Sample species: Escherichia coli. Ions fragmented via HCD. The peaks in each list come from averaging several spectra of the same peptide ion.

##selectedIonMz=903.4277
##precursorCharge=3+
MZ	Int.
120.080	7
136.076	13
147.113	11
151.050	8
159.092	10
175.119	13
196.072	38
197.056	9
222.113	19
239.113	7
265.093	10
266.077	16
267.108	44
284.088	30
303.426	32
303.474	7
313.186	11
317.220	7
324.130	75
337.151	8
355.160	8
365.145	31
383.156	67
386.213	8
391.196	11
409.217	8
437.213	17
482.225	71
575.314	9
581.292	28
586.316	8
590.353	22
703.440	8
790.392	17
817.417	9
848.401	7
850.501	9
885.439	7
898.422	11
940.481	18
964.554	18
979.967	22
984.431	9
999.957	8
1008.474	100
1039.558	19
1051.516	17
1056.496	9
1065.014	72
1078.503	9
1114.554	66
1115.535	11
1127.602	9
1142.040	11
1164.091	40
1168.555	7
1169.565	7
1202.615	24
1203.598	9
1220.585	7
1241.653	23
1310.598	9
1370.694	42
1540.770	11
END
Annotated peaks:
| m/z | ion |
|---|---|
| 147.113 | y1 +K |
| 317.220 | y3 +GL |
| 590.353 | y6 +TTA |
| 703.440 | y7 +I |
| 850.501 | y8 +F |
| 964.554 | y9 +N |
| 1127.602 | y10 +Y |
| 1241.653 | y11 +N |
| 1370.694 | y12 +E |
| 1540.770 | y14 +GI |
| 120.080 | F immonium |
| 136.076 | Y immonium |
Candidate peptides: {"DNTSEYSKN(+0.98)GAGIENYNFITTAGLK": "55%", "DN(+0.98)TSEYSKNGAGIENYNFITTAGLK": "35%"}
The doubt is over which residue is modified.